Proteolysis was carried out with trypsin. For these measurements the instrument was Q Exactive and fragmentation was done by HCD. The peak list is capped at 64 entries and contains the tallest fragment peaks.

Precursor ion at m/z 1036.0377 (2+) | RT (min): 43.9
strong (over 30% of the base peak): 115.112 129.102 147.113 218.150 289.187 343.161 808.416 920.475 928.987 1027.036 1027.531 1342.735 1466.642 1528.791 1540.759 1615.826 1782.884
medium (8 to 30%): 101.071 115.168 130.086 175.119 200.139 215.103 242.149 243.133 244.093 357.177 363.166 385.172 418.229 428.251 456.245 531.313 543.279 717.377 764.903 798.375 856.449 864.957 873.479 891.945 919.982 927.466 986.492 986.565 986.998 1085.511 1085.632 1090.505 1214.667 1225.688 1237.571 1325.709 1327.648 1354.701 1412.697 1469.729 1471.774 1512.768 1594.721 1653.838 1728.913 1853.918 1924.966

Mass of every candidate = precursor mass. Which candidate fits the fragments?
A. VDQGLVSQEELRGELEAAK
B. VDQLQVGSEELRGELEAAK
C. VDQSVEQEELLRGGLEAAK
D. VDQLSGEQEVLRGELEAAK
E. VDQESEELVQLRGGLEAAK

Choice D, VDQLSGEQEVLRGELEAAK. Count of matched b and y ions: 23 for A, 26 for B, 18 for C, 32 for D and 18 for E.

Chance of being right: 99%
Peak identities: 147.113 [y(1)]; 218.150 [y(2)]; 289.187 [y(3)]; 418.229 [y(4)]; 531.313 [y(5)]; 717.377 [y(7)]; 873.479 [y(8)]; 986.565 [y(9)]; 1085.632 [y(10)]; 1214.667 [y(11)]; 1342.735 [y(12)]; 1471.774 [y(13)]; 1528.791 [y(14)]; 764.903 [y(14)(2+)]; 1615.826 [y(15)]; 808.416 [y(15)(2+)]; 1728.913 [y(16)]; 864.957 [y(16)(2+)]; 928.987 [y(17)(2+)]; 215.103 [b(2)]; 343.161 [b(3)]; 456.245 [b(4)]; 543.279 [b(5)]; 1085.511 [b(10)]; 1354.701 [b(12)]; 1540.759 [b(14)]; 1653.838 [b(15)]; 1782.884 [b(16)]; 891.945 [b(16)(2+)]; 1853.918 [b(17)]; 927.466 [b(17)(2+)]; 1924.966 [b(18)]; 129.102 [y(1)-H2O]; 130.086 [y(1)-NH3]; 200.139 [y(2)-H2O]; 856.449 [y(8)-NH3]; 1325.709 [y(12)-NH3]; 919.982 [y(17)-H2O(2+)]; 920.475 [y(17)-NH3(2+)]; 428.251 [a(4)]; 1512.768 [a(14)]; 1027.036 [prec-H2O(2+)]; 1027.531 [prec-NH3(2+)]; 242.149 [int(QL)]; 243.133 [int(EL)]; 244.093 [int(DQ)]; 357.177 [int(DQL)]; 101.071 [imm Q]